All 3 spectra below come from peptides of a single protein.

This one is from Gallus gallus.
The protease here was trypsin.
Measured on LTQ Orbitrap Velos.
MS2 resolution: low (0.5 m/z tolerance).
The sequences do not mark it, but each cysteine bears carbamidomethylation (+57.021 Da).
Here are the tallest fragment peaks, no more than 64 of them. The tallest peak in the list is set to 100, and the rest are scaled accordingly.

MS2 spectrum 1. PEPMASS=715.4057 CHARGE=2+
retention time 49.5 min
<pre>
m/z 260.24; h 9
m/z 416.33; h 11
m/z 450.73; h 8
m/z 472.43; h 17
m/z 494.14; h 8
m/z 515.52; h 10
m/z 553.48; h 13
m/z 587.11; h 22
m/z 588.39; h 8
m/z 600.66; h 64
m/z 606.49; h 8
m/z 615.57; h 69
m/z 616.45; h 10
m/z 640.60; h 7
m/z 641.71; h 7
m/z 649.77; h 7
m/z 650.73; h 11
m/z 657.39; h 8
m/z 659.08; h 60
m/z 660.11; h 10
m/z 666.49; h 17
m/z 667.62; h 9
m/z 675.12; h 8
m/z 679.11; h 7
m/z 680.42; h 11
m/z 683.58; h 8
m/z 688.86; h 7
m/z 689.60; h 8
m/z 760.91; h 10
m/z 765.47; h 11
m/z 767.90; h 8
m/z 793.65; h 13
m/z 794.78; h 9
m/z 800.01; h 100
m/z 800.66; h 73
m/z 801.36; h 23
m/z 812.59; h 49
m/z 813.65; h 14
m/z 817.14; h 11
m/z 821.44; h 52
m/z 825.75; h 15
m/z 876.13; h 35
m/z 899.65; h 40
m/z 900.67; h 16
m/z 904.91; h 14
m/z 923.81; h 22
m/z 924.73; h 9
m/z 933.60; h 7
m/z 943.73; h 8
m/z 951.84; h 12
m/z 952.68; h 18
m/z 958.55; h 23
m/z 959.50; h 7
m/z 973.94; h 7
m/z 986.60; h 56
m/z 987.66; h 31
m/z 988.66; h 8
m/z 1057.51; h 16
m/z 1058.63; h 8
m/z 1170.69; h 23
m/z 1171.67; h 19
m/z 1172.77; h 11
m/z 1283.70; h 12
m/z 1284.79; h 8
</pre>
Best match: LSGWSSPKDVILK - 0.99
Annotated peaks: 260.24 y2; 472.43 y4; 812.59 y7; 899.65 y8; 986.60 y9; 494.14 y9^2; 1172.77 y10; 587.11 y10^2; 615.57 y11^2; 659.08 y12^2; 958.55 b9; 1057.51 b10; 1170.69 b11; 1283.70 b12; 416.33 a4; 813.65 y7 M+1; 900.67 y8 M+1; 959.50 b9 M+1; 987.66 y9 M+1; 1058.63 b10 M+1; 1171.67 b11 M+1; 1284.79 b12 M+1

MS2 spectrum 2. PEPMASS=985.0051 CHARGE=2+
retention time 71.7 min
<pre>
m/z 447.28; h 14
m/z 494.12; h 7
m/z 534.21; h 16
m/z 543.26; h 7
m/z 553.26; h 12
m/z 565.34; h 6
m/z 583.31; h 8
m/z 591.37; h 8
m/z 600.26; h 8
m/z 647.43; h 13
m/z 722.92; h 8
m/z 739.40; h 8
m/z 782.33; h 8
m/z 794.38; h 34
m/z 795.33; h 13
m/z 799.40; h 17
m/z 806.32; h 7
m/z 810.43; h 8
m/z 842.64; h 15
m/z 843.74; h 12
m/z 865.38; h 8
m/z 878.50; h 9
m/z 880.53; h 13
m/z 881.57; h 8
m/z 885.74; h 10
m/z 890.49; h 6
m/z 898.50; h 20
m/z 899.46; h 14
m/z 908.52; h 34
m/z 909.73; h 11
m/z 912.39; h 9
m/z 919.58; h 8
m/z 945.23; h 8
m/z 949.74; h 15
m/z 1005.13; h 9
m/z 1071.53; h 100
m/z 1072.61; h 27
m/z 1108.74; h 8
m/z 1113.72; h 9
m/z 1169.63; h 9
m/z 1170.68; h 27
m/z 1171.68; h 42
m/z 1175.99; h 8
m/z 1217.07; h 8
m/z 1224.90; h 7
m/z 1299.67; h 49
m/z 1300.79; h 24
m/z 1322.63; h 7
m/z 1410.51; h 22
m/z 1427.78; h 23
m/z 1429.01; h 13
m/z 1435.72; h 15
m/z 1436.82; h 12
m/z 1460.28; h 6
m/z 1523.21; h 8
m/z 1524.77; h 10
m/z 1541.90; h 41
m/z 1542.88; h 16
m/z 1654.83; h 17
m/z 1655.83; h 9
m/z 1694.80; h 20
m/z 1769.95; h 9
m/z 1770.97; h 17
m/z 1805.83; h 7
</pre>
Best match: AKDINQEVYNFLSTAGAK - 0.99
Annotated peaks: 447.28 y5; 534.21 y6; 647.43 y7; 794.38 y8; 908.52 y9; 1071.53 y10; 1170.68 y11; 1299.67 y12; 1427.78 y13; 1541.90 y14; 1654.83 y15; 1769.95 y16; 885.74 y16^2; 949.74 y17^2; 799.40 b7; 898.50 b8; 1322.63 b11; 1435.72 b12; 1694.80 b15; 890.49 y9-H2O; 1524.77 y14-NH3; 782.33 b7-NH3; 880.53 b8-H2O; 1805.83 b17-NH3; 795.33 y8 M+1; 899.46 b8 M+1; 1072.61 y10 M+1; 1300.79 y12 M+1; 1436.82 b12 M+1; 1542.88 y14 M+1; 1655.83 y15 M+1

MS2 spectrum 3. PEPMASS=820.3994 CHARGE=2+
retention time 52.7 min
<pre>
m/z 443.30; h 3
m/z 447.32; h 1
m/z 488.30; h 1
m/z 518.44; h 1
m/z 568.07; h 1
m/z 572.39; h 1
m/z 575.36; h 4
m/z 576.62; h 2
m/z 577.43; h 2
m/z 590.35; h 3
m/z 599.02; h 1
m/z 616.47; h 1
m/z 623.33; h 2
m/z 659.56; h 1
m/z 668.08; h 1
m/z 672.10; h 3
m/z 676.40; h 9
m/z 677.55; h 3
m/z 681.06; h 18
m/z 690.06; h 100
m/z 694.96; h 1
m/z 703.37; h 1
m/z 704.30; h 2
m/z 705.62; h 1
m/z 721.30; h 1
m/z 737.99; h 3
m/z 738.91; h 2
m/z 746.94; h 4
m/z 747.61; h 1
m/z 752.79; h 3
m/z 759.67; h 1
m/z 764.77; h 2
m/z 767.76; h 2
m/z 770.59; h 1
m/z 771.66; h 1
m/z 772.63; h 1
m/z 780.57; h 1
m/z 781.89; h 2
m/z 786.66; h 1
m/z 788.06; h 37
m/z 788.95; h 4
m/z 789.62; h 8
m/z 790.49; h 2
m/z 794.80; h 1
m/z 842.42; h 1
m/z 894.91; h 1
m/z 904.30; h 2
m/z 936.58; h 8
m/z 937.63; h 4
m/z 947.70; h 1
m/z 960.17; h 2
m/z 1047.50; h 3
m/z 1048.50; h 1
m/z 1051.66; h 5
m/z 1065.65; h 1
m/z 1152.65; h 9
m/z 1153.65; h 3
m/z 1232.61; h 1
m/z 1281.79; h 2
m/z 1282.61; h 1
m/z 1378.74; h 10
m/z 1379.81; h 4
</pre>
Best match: FNPETDFLTGADGKK - 0.99
Annotated peaks: 575.36 y6; 676.40 y7; 789.62 y8; 936.58 y9; 1051.66 y10; 1152.65 y11; 1281.79 y12; 1378.74 y13; 690.06 y13^2; 746.94 y14^2; 704.30 b6; 681.06 y13-H2O^2; 737.99 y14-H2O^2; 1047.50 b9-H2O; 677.55 y7 M+1; 790.49 y8 M+1; 937.63 y9 M+1; 1153.65 y11 M+1; 1282.61 y12 M+1; 1379.81 y13 M+1

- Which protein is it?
  Aconitate hydratase, mitochondrial (ACO2, Q8AYI3).

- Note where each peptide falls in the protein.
  AKDINQEVYNFLSTAGAK (145-162), LSGWSSPKDVILK (240-252), FNPETDFLTGADGKK (509-523).

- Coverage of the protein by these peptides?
  covered=46; length=785 residues; coverage=6%